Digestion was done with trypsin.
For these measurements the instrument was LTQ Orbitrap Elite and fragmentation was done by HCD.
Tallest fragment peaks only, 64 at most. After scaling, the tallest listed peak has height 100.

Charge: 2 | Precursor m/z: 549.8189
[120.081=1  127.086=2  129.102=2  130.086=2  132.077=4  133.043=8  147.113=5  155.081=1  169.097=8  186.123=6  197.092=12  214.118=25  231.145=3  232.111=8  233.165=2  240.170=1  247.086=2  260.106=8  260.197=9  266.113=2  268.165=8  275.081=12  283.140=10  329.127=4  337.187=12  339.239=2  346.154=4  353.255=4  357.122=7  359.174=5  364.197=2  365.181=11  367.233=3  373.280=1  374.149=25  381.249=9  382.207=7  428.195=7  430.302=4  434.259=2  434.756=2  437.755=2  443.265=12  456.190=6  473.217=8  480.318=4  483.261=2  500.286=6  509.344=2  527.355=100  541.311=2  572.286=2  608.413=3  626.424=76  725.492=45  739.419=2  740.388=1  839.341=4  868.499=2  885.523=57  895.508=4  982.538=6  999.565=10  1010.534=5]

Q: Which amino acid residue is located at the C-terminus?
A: Lysine, written K.

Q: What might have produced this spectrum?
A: {"VNC[Carbamidomethyl]VVPGIIK": "99%"}

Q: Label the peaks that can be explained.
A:
127.086: int(PG-CO)
129.102: y1-H2O
130.086: y1-NH3
133.043: Imm-C(cam)
147.113: y1
155.081: int(PG)
186.123: a2
197.092: b2-NH3
214.118: b2
232.111: int(C[Carbamidomethyl]V-CO)
247.086: int(NC[Carbamidomethyl]-CO)
260.106: int(C[Carbamidomethyl]V)
260.197: y2
268.165: int(PGI)
275.081: int(NC[Carbamidomethyl])
346.154: a3
357.122: b3-NH3
359.174: int(C[Carbamidomethyl]VV)
367.233: int(VPGI)
373.280: y3
374.149: b3
381.249: int(PGII)
430.302: y4
434.756: y8-NH3(2+)
443.265: y8(2+)
456.190: b4-NH3
473.217: b4
500.286: y9(2+)
527.355: y5
541.311: prec-NH3(2+)
572.286: b5
626.424: y6
725.492: y7
868.499: y8-NH3
885.523: y8
982.538: y9-NH3
999.565: y9

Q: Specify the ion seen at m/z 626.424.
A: m/z 626.424 is assigned as y6, that is, the last 6 residues (VPGIIK), charge 1+.

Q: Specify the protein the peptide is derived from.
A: Dehydrogenase/reductase SDR family member 2, mitochondrial (DHRS2, Q13268), residues 210 to 219.